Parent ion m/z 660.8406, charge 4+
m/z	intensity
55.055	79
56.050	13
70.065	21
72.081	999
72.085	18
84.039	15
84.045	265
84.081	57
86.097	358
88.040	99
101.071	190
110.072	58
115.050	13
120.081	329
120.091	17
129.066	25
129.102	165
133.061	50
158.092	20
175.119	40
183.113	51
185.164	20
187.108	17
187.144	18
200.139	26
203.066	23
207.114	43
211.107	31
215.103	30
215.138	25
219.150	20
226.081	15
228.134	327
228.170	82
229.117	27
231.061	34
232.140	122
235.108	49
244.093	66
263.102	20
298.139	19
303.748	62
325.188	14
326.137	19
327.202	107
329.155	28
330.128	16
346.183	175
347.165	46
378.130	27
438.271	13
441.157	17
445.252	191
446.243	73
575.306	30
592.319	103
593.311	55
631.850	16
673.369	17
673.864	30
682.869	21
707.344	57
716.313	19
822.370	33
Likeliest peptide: LNVKPLMSHELTLDQVDDFVNGR (firm, 99%)
Mods: none; Formula: C115H186N32O37S; Monoisotopic mass: 2639.3377 Da; Share of listed intensity explained: 83%; Backbone bonds with an ion: 11 of 22; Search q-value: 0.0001; From protein: Threonine dehydrogenase or Mannitol dehydrogenase (Mdh) (FTRO_0013510, A0A3F3GZ18); Location: 300-322; Species: Fructobacillus tropaeoli; Observed mass: 2639.333 Da
Identified fragments:
55.055	79	?
56.050	13	?
70.065	21	imm. P
72.081	999	imm. V
72.085	18	?
84.039	15	?
84.045	265	imm. E-H2O
84.081	57	imm. K-NH3
86.097	358	imm. L/I
88.040	99	imm. D
101.071	190	imm. Q
110.072	58	imm. H
115.050	13	?
120.081	329	imm. F
120.091	17	?
129.066	25	?
129.102	165	?
133.061	50	?
158.092	20	y1-NH3
175.119	40	y1
183.113	51	?
185.164	20	?
187.108	17	int(VD-CO)
187.144	18	int(LT-CO)
200.139	26	a2
203.066	23	int(DD-CO)
207.114	43	?
211.107	31	b2-NH3
215.103	30	int(VD)
215.138	25	int(LT)
219.150	20	b4-H2O^2+
226.081	15	?
228.134	327	b2
228.170	82	int(VK)
229.117	27	int(LD)
231.061	34	int(DD)
232.140	122	y2
235.108	49	int(DF-CO)
244.093	66	int(DQ)
263.102	20	int(DF)
298.139	19	?
303.748	62	?
325.188	14	?
326.137	19	?
327.202	107	b3
329.155	28	y3-NH3
330.128	16	int(VDD)
346.183	175	y3
347.165	46	?
378.130	27	int(DDF)
438.271	13	b4-NH3
441.157	17	?
445.252	191	y4
446.243	73	?
575.306	30	b10^2+
592.319	103	y5
593.311	55	?
631.850	16	b11^2+
673.369	17	b12-H2O^2+
673.864	30	b12-NH3^2+
682.869	21	?
707.344	57	y6
716.313	19	?
822.370	33	y7

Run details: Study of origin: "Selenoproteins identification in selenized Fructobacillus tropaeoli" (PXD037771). The sample originates from Fructobacillus tropaeoli. Experimental condition: strain: CRL 2034; material: cell-free extract; medium: MRSf; time: 24 h growth; extract: size-exclusion chromatography selenium peak fraction, trypsin digest. Cleavage enzyme: trypsin. Instrument: Q Exactive HF, HCD.